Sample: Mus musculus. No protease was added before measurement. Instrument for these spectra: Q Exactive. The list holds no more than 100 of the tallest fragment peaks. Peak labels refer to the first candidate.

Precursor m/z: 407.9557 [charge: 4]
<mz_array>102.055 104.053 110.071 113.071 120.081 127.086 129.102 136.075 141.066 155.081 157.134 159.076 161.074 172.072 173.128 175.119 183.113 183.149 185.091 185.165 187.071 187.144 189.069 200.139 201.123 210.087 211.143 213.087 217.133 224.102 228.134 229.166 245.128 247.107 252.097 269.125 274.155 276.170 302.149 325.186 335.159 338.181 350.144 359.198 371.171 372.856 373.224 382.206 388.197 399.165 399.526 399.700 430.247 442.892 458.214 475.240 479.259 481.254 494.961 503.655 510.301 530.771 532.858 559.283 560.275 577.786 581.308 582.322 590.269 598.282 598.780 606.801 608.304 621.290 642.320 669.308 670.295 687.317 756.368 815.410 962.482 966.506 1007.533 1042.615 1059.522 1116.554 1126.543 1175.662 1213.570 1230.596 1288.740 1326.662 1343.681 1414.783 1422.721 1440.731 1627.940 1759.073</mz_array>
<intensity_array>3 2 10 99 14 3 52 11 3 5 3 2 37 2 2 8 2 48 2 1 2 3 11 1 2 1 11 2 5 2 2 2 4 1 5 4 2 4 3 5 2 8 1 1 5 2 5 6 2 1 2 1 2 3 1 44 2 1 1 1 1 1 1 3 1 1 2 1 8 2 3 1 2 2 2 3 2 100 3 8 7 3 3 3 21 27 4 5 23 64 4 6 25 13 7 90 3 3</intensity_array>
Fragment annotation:
- 175.119: y1
- 338.181: y2
- 475.240: y3
- 590.269: y4
- 687.317: y5
- 815.410: y6
- 962.482: y7
- 1059.522: y8
- 1116.554: y9
- 372.856: y9^3
- 1230.596: y10
- 1343.681: y11
- 1440.731: y12
- 189.069: b2
- 577.786: b11^2
- 458.214: y3-NH3
- 669.308: y5-H2O
- 670.295: y5-NH3
- 335.159: y5-H2O^2
- 399.700: y6-NH3^2
- 1213.570: y10-NH3
- 606.801: y10-H2O^2
- 1326.662: y11-NH3
- 1422.721: y12-H2O
- 161.074: a2
- 127.086: internal GP-CO
- 155.081: internal GP
- 172.072: internal NG
- 183.149: internal PI-CO
- 185.091: internal PD-CO
- 200.139: internal IN-CO
- 211.143: internal PI
- 213.087: internal PD
- 217.133: internal PF-CO
- 228.134: internal IN
- 245.128: internal PF
- 269.125: internal NGP
- 276.170: internal FK
- 302.149: internal GPF
- 325.186: internal PIN
- 350.144: internal PDH
- 373.224: internal PFK
- 382.206: internal PING
- 430.247: internal GPFK
- 479.259: internal PINGP
- 104.053: M immonium
- 110.071: H immonium
- 120.081: F immonium
- 136.075: Y immonium
Putative IDs: {"GMPINGPFKPDHYR": "99%"}
Modifications: none
Chemical formula: C74H109N21O19S
Matched intensity: 71%
Bond coverage: 12 of 13
Precursor neutral mass: 1627.794 Da